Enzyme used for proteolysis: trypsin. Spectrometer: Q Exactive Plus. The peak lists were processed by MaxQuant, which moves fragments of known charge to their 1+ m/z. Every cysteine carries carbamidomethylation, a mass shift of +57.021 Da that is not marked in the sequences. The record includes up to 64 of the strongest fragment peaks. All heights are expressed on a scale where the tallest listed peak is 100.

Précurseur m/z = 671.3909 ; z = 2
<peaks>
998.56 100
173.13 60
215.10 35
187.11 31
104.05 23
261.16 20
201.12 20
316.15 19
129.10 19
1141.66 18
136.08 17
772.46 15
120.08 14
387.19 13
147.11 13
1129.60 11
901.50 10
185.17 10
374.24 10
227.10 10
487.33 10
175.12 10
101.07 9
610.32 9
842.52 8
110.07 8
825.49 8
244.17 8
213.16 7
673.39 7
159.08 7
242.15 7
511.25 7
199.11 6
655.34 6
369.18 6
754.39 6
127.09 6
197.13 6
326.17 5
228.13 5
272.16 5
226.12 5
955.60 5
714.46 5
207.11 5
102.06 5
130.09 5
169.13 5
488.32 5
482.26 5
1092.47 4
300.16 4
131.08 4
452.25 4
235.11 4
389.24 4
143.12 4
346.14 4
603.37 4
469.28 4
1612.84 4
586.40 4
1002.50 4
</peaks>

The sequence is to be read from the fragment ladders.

The 2+ precursor at m/z 671.3909 corresponds to a neutral mass of 1340.767 Da.

The y ladder begins at 19.018 (water plus a proton) and is read from the C-terminus:
y1 147.11: +128.09 = K
y2 261.16: +114.05 = N
y3 374.24: +113.08 = L/I
y4 487.33: +113.09 = L/I
y5 586.40: +99.07 = V
y6 714.46: +128.06 = Q
y7 842.52: +128.06 = Q
y8 955.60: +113.08 = L/I
y(n) 1141.66: +186.06 = possibly W, or A + D, or E + G
Whole peptide (MH+) minus the last y ion: 200.11 = possibly L/I + S, or T + V

b ladder, read from the N-terminal end, beginning with a proton (1.007):
b2 201.12: +200.11 = possibly L/I + S, or T + V
b3 316.15: +115.03 = D
b4 387.19: +71.04 = A

What the steps support is [gap 200.11]DALQQVLLNK; they leave the rest open. L is written for L/I.

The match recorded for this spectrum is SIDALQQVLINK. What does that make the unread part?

200.11 Da is SI, whose residues add up to 200.116.
Peptide mass: 1340.766 Da (calculated).

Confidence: secure, 99%
Annotated peaks:
mz,ion
173.13,a2
261.16,y2
201.12,b2
316.15,b3
129.10,y1-H2O
1141.66,y10
387.19,b4
147.11,y1
374.24,y3
487.33,y4
101.07,imm. Q
610.32,b6-H2O
842.52,y7
825.49,y7-NH3
369.18,b4-H2O
955.60,y8
714.46,y6
130.09,y1-NH3
482.26,b5-H2O
300.16,internal IDA
469.28,internal LQQV
586.40,y5